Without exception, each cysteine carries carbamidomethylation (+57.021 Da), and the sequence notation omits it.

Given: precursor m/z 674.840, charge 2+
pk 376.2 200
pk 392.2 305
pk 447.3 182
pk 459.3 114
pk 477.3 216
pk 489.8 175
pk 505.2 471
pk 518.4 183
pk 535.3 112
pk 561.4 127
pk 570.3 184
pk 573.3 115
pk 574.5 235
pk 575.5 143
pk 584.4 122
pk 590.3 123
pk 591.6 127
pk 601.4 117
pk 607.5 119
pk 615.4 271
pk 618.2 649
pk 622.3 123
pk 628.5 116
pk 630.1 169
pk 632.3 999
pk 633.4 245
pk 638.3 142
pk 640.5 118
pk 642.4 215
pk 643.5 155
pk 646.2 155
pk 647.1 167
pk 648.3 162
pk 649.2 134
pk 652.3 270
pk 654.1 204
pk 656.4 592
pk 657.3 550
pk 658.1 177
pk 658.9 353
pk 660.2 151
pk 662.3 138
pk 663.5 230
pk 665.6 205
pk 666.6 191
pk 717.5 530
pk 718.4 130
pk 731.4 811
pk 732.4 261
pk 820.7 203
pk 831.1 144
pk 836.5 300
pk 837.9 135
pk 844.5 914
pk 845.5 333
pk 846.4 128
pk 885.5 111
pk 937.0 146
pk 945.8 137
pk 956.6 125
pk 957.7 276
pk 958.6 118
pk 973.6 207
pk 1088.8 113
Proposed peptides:
1. FDEILVNAADNK - secure, 99%
Formula: C59H93N15O21
Theoretical neutral mass: 1347.6670 Da
Intensity explained: 48%
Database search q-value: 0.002
Specificity: one end was not made by the enzyme
Residues the ladder does not order: F1-E3, D10-K12
Annotation: 632.3 (y6+), 844.5 (y8+), 731.4 (y7+), 618.2 (b5+), 717.5 (b6+), 505.2 (b4+), 845.5 (y8+ isotope), 392.2 (b3+), 957.7 (y9+), 732.4 (y7+ isotope), 633.4 (y6+ isotope), 477.3 (a4+), 973.6 (b9+), 376.2 (y3+), 518.4 (y5+), 447.3 (y4+), 718.4 (b6+ isotope), 956.6 (b9-NH3+), 590.3 (a5+), 958.6 (y9+ isotope), 885.5 (b8-NH3+)

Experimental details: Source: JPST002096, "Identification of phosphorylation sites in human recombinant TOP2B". Sample species: Homo sapiens. The enzyme used for digestion was trypsin. Fragmentation was carried out by CID. Fragment tolerance: 0.5 m/z.